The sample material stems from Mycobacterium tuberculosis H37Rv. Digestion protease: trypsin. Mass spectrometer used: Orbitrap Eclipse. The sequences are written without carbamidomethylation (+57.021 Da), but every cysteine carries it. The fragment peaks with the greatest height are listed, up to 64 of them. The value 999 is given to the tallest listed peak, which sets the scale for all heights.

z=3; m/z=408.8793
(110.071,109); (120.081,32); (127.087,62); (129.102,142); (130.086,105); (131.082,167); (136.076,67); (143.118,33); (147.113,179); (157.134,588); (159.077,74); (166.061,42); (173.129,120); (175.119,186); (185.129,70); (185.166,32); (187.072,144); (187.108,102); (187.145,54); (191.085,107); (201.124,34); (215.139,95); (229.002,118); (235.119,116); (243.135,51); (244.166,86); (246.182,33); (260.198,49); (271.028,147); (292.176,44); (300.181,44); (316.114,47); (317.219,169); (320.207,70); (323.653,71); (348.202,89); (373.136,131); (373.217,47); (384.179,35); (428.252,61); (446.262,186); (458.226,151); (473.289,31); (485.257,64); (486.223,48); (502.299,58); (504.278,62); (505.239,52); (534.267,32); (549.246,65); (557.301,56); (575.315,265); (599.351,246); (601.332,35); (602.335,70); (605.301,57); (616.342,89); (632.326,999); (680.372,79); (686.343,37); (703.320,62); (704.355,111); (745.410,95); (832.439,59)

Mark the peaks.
{"y1": 147.113, "y2": 246.182, "y3": 317.219, "y4": 446.262, "y8": 832.439, "y9 2+": 485.257, "b2": 159.077, "y1-H2O": 129.102, "y1-NH3": 130.086, "y4-H2O": 428.252, "a2": 131.082, "imm H": 110.071}

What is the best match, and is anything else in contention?
SAPHADSIEAVK
Certainty: confident

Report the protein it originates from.
Penicillin-binding protein 1A (ponA1, P71707), residues 45 to 56.